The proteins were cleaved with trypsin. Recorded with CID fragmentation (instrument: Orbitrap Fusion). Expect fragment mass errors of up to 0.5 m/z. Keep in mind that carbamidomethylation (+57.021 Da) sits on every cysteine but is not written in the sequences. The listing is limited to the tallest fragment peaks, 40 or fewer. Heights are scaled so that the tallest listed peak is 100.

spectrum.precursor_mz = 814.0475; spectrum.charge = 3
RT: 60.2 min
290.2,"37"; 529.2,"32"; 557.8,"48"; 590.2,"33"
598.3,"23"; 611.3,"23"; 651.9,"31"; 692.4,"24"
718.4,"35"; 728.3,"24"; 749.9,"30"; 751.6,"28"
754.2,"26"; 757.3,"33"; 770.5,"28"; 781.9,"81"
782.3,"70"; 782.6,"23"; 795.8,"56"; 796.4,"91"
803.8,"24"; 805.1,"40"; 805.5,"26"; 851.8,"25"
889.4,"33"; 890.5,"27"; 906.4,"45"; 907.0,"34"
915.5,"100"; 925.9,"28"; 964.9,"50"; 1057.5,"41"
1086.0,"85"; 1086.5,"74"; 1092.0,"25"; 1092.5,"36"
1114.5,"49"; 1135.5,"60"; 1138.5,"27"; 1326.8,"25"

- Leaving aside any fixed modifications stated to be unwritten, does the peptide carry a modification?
  Modifications to report: none.

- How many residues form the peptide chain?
  Length: 23 residues.

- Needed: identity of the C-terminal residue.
  That is arginine (R).

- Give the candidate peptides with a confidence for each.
  VAVNQVQYHVGMGPAGNQANDDR
P(correct): 99%
Next best: nothing close

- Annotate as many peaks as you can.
  y2 290.2
y11^2 557.8
y5 590.2
b11^2 598.3
b6 611.3
y13^2 651.9
b13^2 or y14-18^2 692.4
y6 718.4
b16^2 805.1
y16^2 851.8
y8 889.4
y17^2 915.5
b18^2 925.9
y18^2 964.9
y10 1057.5
y20^2 1086.0
y11 1114.5
y21^2 1135.5
b10 1138.5
b12 1326.8

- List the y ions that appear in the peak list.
  y2, y5, y6, y8, y10, y11, y13, y16, y17, y18, y20 and y21.